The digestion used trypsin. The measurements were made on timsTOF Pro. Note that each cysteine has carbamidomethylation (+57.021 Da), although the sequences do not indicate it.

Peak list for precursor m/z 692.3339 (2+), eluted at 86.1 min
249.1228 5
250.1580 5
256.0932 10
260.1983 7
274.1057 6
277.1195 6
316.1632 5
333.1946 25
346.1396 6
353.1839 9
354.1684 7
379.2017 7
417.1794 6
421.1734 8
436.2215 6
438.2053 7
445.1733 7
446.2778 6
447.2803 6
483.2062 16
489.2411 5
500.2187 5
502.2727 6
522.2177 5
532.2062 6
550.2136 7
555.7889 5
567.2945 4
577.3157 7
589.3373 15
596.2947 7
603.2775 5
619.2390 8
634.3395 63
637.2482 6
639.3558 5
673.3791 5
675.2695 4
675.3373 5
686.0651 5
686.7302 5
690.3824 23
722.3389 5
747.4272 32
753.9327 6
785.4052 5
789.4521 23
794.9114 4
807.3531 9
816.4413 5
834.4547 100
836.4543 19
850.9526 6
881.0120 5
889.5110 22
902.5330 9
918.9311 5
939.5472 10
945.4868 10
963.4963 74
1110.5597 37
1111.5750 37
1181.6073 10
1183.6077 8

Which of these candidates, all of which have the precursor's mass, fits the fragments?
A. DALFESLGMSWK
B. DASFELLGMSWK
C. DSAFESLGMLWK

Option C: DSAFESLGMLWK.

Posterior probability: 0.99
Peak annotations: 834.4547 y7 | 963.4963 y8 | 634.3395 y5 | 1110.5597 y9 | 747.4272 y6 | 333.1946 y2 | 256.0932 b3-H2O | 1181.6073 y10 | 945.4868 y8-H2O | 807.3531 b8 | 619.2390 b6-H2O | 421.1734 b4 | 577.3157 y4 | 550.2136 b5 | 277.1195 FE internal | 532.2062 b5-H2O | 274.1057 b3 | 637.2482 b6 | 446.2778 y3 | 555.7889 y9++ | 249.1228 FE-CO internal | 816.4413 y7-H2O | 522.2177 a5 | 316.1632 y2-NH3